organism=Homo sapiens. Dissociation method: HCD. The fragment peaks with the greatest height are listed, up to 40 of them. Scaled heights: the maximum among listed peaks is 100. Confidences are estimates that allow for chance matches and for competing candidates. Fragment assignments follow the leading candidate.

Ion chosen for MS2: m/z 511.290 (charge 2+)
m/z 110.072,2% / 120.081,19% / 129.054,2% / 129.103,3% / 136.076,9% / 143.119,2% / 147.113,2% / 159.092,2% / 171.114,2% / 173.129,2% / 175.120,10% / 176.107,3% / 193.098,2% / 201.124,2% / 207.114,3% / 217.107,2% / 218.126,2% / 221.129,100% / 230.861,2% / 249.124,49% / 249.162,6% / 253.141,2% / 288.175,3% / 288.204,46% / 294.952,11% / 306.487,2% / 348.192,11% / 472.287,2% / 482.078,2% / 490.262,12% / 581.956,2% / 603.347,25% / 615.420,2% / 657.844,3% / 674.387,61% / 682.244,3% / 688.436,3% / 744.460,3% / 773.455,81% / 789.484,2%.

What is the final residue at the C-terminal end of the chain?
Arginine, R.

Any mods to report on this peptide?
None to report.

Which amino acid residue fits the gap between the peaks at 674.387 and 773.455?
The distance between the peaks is 99.068, which fits the residue mass of valine (V), 99.068.

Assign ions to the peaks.
120.081 imm(F) | 143.119 internal VA-CO | 171.114 internal VA | 173.129 internal LS-CO | 175.120 y1 | 201.124 internal LS | 221.129 a2 | 249.124 b2 | 288.204 y2 | 348.192 b3 | 490.262 y4 | 603.347 y5 | 674.387 y6 | 773.455 y7

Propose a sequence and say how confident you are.
TFVALSDLR
ID confidence: 99%

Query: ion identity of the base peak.
The ion a2 gives the peak at m/z 221.129; it corresponds to the first 2 residues (TF), charge 1+, minus CO.